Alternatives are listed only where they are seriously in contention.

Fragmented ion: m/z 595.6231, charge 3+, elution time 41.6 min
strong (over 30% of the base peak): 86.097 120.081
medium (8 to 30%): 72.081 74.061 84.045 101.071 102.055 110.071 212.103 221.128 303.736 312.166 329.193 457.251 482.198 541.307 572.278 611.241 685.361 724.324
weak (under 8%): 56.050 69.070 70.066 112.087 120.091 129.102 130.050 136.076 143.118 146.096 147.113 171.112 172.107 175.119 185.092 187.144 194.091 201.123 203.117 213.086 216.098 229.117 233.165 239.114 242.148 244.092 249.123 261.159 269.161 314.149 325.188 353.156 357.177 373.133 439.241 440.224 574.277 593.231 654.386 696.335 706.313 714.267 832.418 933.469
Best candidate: HTNEEIQTFIDQPGR
Confidence in the match: 99%
Chemical formula: C76H117N23O27
Calculated monoisotopic mass: 1783.8489 Da
Mass error: -0.8 ppm
Intensity explained: 82%
Bonds covered: 11 of 14
Residues the ladder does not order: H1-T2, T8-F9, P13-G14
Fragment assignments: 86.097 [imm L/I] | 120.081 [imm F] | 457.251 [y4] | 101.071 [imm Q] | 572.278 [y5] | 611.241 [b5] | 84.045 [imm E-H2O] | 329.193 [y3] | 110.071 [imm H] | 685.361 [y6] | 74.061 [imm T] | 482.198 [b4] | 102.055 [imm E] | 724.324 [b6] | 312.166 [y3-NH3] | 221.128 [internal TF-CO] | 175.119 [y1] | 239.114 [b2] | 439.241 [y4-H2O] | 440.224 [y4-NH3] | 233.165 [internal FI-CO] | 249.123 [internal TF] | 70.066 [imm P] | 593.231 [b5-H2O] | 244.092 [internal NE] | 242.148 [internal IQ] | 696.335 [a6] | 357.177 [internal IDQ] | 112.087 [imm R-NH3] | 261.159 [internal FI] | 706.313 [b6-H2O] | 933.469 [y8] | 229.117 [internal ID] | 216.098 [internal TN] | 201.123 [internal ID-CO] | 353.156 [b3] | 373.133 [internal NEE]

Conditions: The sample is from Fructobacillus tropaeoli. The sample: strain: CRL 2034; material: cell-free extract; medium: MRSf; time: 24 h growth; extract: size-exclusion chromatography selenium peak fraction, trypsin digest. Digested with trypsin. Which instrument and fragmentation? Q Exactive HF and HCD.